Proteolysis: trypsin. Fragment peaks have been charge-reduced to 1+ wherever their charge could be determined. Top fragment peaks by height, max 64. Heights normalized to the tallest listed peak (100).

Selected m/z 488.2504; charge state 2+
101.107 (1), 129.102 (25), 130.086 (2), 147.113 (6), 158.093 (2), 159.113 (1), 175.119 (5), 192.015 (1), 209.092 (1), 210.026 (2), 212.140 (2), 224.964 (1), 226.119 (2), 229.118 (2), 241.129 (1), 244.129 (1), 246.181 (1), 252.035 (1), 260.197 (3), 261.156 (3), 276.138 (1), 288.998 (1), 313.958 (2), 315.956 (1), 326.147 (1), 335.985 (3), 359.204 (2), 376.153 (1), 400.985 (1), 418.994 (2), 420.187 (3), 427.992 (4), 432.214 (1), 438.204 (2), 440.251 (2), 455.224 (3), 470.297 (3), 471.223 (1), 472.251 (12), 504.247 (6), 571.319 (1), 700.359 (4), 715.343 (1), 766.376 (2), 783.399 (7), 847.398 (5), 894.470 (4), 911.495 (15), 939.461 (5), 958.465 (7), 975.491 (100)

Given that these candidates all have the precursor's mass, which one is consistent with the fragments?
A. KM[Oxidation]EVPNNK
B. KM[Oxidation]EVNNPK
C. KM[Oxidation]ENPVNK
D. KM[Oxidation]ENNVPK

Chosen: A (KM[Oxidation]EVPNNK). Count of matched b and y ions: 9 for A, 7 for B, 7 for C and 5 for D.

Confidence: firm, 99%
Peak identities:
  147.11 y1+ +K
  261.16 y2+ +N
  472.25 y4+ +PN
  571.32 y5+ +V
  700.36 y6+ +E
  847.40 y7+ +M[Oxidation]
  276.14 b2+ +KM[Oxidation]
  504.25 b4+ +EV
  715.34 b6+ +PN
  129.10 y1-H2O+
  130.09 y1-NH3+
  244.13 y2-NH3+
  455.22 y4-NH3+
  783.40 y7-CH4SO+
  212.14 b2-CH4SO+
  440.25 b4-CH4SO+
  101.11 a1+
  975.49 precursor+